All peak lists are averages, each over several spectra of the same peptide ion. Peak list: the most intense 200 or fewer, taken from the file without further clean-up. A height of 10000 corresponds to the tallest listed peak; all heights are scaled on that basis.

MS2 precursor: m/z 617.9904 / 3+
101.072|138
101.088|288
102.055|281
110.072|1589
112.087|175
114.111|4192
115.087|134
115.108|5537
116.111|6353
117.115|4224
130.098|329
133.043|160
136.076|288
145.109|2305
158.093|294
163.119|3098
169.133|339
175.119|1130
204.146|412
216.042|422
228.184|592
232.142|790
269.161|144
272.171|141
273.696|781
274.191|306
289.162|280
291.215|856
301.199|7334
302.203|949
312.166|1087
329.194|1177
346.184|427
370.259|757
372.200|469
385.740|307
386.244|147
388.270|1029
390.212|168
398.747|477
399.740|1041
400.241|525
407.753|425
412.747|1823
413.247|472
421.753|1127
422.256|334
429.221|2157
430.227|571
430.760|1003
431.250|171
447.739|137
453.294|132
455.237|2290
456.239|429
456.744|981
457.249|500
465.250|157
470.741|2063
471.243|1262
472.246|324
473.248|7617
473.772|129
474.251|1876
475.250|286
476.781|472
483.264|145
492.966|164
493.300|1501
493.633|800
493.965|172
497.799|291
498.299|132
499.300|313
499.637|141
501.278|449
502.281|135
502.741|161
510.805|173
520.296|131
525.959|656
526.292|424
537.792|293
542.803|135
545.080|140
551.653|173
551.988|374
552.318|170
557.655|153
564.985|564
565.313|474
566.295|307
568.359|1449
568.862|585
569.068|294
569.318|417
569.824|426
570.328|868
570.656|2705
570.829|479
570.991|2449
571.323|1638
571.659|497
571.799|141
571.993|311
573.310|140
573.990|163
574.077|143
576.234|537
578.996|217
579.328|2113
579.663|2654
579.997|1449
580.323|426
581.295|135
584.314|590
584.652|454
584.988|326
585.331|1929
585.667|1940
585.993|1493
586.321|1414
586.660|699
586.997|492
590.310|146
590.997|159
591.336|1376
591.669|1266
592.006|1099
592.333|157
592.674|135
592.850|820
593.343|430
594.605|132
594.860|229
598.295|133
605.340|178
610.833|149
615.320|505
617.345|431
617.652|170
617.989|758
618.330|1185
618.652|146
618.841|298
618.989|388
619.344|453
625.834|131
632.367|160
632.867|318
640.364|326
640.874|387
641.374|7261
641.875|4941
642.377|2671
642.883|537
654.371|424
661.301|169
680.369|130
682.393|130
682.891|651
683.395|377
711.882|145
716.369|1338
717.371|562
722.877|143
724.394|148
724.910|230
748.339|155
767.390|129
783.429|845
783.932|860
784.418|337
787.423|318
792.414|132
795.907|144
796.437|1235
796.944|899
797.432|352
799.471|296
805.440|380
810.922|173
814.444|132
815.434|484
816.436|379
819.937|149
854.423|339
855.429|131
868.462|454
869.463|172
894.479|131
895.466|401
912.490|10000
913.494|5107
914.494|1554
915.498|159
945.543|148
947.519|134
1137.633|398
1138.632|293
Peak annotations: 112.087 imm(R-17), 114.111 reporter ion, 115.108 reporter ion, 116.111 reporter ion, 117.115 reporter ion, 145.109 whole tag, 158.093 y1-17, 175.119 y1, 204.146 a1, 232.142 b1, 289.162 b2, 312.166 y3-17, 329.194 y3, 370.259 int. PK[iTRAQ4plex], 372.200 b3-18, 390.212 b3, 421.753 b6-98(2+), 422.256 b6-98(2+)+i, 447.739 y9-18(2+), 456.744 y9(2+), 457.249 y9(2+)+i, 470.741 b6(2+), 471.243 b6(2+)+i, 473.248 b4-98, 474.251 b4-98+i, 475.250 b4-98+2i, 483.264 y5-18, 501.278 y5, 502.281 y5+i, 585.331 prec-98(3+), 585.667 prec-98(3+)+i, 585.993 prec-98(3+)+2i, 586.321 prec-98(3+)+3i, 592.850 y10(2+), 593.343 y10(2+)+i, 598.295 y6-17, 615.320 y6, 617.989 prec(3+), 618.330 prec(3+)+i, 632.367 y11-18(2+), 632.867 y11-17(2+), 641.374 y11(2+), 641.875 y11(2+)+i, 642.377 y11(2+)+2i, 642.883 y11(2+)+3i, 682.891 y12-98(2+), 683.395 y12-98(2+)+i, 716.369 y7, 717.371 y7+i, 722.877 y12-18(2+), 810.922 b13(2+), 815.434 y8, 816.436 y8+i, 894.479 y9-18, 895.466 y9-17, 912.490 y9, 913.494 y9+i, 914.494 y9+2i, 915.498 y9+3i
Proposed peptide: [iTRAQ4plex]-SGTT[Phospho]PK[iTRAQ4plex]PVTNATPGR
Confidence: 98%
Not ruled out: none
Monoisotopic mass: 1850.9495 Da
Bonds covered: 13 of 14
Residues the ladder does not order: A11-T12

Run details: This one is from Mus musculus. The experiment used HCD for fragmentation.